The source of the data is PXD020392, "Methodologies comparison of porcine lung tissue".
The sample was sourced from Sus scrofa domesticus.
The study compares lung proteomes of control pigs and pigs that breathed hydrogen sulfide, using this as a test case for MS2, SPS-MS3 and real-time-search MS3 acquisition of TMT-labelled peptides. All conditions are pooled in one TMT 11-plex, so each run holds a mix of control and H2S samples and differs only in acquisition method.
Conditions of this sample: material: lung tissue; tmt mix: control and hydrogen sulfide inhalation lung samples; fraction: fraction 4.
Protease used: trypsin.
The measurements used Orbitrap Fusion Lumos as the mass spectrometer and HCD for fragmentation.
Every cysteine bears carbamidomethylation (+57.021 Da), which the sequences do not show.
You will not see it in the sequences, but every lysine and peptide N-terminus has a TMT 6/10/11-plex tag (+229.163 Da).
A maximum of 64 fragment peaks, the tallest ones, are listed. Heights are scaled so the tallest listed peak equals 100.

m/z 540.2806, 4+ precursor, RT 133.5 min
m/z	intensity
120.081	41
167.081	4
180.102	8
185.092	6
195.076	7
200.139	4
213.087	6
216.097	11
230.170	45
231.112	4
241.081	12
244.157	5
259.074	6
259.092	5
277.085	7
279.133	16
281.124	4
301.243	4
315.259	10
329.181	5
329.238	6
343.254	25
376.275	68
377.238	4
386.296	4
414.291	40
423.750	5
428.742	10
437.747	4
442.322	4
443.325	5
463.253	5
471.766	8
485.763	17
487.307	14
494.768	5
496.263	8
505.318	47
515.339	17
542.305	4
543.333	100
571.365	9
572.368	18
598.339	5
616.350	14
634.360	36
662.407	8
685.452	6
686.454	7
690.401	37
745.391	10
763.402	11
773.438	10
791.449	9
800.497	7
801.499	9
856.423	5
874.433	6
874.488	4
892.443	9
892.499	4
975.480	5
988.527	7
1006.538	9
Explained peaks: 120.081 [Imm-F]; 216.097 [TN internal]; 230.170 [intact tag]; 241.081 [EE-18 internal]; 244.157 [y2-18^2+]; 259.074 [M[+15.9949]E-18 internal]; 259.092 [EE internal]; 277.085 [M[+15.9949]E internal]; 315.259 [a1]; 329.181 [TNL internal]; 343.254 [b1]; 376.275 [y1]; 386.296 [a2]; 414.291 [b2]; 487.307 [y2-18]; 505.318 [y2]; 515.339 [a3]; 543.333 [b3]; 616.350 [y3-18]; 634.360 [y3]; 662.407 [a4]; 690.401 [b4]; 745.391 [y4-18]; 763.402 [y4]; 773.438 [b5-18]; 791.449 [b5]; 874.433 [y5-18]; 874.488 [b6-18]; 892.443 [y5]; 892.499 [b6]; 975.480 [y6-64]; 988.527 [b7-18]; 1006.538 [b7]
Likeliest peptide: IAEFTTNLM[+15.9949]EEEEK
Probability correct: 99%
Runners-up: none
Modified residues: oxidation on M9 | Formula: C88[13C]8H154N18[15N]2O33S | Theoretical neutral mass: 2157.0917 Da | Precursor error: +0.7 ppm | Share of listed intensity explained: 75% | Bonds covered: 12 of 13